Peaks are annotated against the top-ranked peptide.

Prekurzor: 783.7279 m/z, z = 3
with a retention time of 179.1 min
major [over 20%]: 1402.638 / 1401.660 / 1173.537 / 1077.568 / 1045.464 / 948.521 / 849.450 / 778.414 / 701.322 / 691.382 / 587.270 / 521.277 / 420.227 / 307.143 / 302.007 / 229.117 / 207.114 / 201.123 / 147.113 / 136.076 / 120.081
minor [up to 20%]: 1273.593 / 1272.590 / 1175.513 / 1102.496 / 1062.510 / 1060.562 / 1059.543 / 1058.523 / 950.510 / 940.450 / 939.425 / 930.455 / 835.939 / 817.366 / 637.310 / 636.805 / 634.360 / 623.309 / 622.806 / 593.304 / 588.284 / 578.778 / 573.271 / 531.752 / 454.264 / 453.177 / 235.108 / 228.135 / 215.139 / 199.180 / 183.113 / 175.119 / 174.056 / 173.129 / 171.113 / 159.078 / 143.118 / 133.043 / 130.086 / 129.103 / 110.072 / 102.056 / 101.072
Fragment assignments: {"Q immonium": 101.07, "E immonium": 102.06, "H immonium": 110.07, "y1-H2O": 129.10, "y1-NH3": 130.09, "C(cam) immonium": 133.04, "Y immonium": 136.08, "internal VA-CO": 143.12, "y1": 147.11, "internal AS": 159.08, "internal VA": 171.11, "internal LD-CO": 201.12, "a2": 207.11, "internal LT": 215.14, "internal QV": 228.14, "internal LD": 229.12, "b2": 235.11, "y2": 307.14, "y3": 420.23, "b3": 453.18, "y4": 521.28, "b9^2": 587.27, "y5": 634.36, "b10^2": 636.81, "b10^2+i": 637.31, "y6": 691.38, "b11^2": 701.32, "y7": 778.41, "b6": 817.37, "y8": 849.45, "b7": 930.46, "y9": 948.52, "b8": 1045.46, "y10-H2O": 1059.54, "y10": 1077.57, "b9": 1173.54, "b10": 1272.59, "b10+i": 1273.59, "b11": 1401.66}
Peptide call: AYW(diox)QVHLDQVEVASGLTLC(cam)K [90%]
Chemical formula: C104H161N27O33S
Intensity explained: 77%
Protein: Cathepsin D (CTSD, P07339)
Measured neutral mass: 2348.162 Da
Stretches of unproven order: A1-Y2, Q4-H6

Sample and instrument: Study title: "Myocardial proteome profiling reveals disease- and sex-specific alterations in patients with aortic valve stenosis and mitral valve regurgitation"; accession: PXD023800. Sample organism: Homo sapiens. The proteins were cleaved with trypsin. The technique used to fragment the peptides was HCD.